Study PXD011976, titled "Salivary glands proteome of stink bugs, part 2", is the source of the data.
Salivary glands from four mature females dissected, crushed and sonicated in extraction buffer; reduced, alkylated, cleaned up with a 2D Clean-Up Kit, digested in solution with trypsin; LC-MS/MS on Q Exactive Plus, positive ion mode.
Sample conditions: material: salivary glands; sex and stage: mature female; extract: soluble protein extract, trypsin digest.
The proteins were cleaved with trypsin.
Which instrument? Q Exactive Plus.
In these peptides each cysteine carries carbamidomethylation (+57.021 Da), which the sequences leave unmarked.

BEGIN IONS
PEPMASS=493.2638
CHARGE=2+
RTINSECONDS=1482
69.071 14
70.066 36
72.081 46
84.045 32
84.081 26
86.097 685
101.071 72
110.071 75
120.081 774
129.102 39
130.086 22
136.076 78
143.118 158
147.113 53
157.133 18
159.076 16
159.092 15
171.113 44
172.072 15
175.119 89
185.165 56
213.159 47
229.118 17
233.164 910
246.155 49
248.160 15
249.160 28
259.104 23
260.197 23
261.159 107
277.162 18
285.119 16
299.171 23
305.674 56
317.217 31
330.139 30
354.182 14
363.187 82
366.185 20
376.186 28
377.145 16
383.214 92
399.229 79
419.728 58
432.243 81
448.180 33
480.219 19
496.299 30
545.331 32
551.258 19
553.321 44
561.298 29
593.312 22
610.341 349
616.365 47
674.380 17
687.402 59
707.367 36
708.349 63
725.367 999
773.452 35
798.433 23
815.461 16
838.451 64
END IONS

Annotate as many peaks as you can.
y1 175.119, y2 246.155, y3 383.214, y4 496.299, y5 553.321, y5^2+ 277.162, y6 610.341, y6^2+ 305.674, y7 725.367, y7^2+ 363.187, y8 838.451, y8^2+ 419.728, b2 261.159, b3 376.186, y3-NH3 366.185, y6-NH3 593.312, y7-H2O^2+ 354.182, a2 233.164, int GI-CO 143.118, int GI 171.113, int ID 229.118, imm. L/I 86.097, imm. H 110.071, imm. F 120.081

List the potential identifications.
#1 FIDGGIHAR (prob. 99%)

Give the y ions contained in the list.
y1, y2, y3, y4, y5, y6, y7 and y8.

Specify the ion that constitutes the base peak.
m/z 725.367 is labelled y7, which refers to the last 7 residues (DGGIHAR), charge 1+.